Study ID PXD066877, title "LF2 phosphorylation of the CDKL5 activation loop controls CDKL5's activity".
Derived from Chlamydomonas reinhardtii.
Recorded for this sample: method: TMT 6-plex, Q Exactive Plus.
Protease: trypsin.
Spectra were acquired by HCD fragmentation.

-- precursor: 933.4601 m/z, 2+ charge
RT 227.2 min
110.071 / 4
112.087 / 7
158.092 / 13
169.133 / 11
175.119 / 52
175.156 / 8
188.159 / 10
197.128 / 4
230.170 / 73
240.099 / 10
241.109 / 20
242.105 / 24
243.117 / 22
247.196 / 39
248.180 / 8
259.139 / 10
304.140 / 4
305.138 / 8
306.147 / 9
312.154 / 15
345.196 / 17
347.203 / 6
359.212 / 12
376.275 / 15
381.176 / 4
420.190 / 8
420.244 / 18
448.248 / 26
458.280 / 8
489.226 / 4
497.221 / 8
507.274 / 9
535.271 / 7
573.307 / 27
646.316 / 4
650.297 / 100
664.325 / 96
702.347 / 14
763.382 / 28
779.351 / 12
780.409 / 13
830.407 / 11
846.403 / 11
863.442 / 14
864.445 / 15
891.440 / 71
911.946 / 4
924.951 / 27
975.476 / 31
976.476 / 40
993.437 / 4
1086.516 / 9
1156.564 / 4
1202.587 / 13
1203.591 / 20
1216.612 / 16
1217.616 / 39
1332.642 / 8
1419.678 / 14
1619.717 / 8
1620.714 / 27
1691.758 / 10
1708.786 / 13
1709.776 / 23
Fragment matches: y1+ at 175.12, y3+ at 347.20, y6+ at 664.33, y7+ at 779.35, y9+ at 975.48, y11+ at 1216.61, b2+ at 535.27, b3+ at 650.30, b4+ at 763.38, b5+ at 891.44, b8+ at 1202.59, y1-NH3+ at 158.09, y2-NH3+ at 259.14, y6-H2O+ at 646.32, y7-H2O++ at 381.18, a1+ at 420.24, a2+ at 507.27, a5+ at 863.44, precursor-NH3++ at 924.95, int. PV-CO at 169.13, int. PV at 197.13, int. PVD at 312.15, R-NH3 immonium at 112.09, tag ion at 230.17, a5+ isotope at 864.45
Candidates:
1. [+229.1629]-W[+31.9898]SDLQPVDSETATR (prob. 0.90)
PTMs: a TMT 6/10/11-plex tag on the N-terminus and dioxidation on W1
Formula: C76[13C]4H125N20[15N]O30
Theoretical neutral mass: 1864.9006 Da
Precursor error: +2.7 ppm
Explained intensity: 54%
Bonds covered: 8 of 13
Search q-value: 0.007
Source protein: Radial spoke head protein 9 homolog (RSP9, Q27YU5)
Position in protein: 91-104
Taxon: Chlamydomonas reinhardtii
Measured neutral mass: 1864.906 Da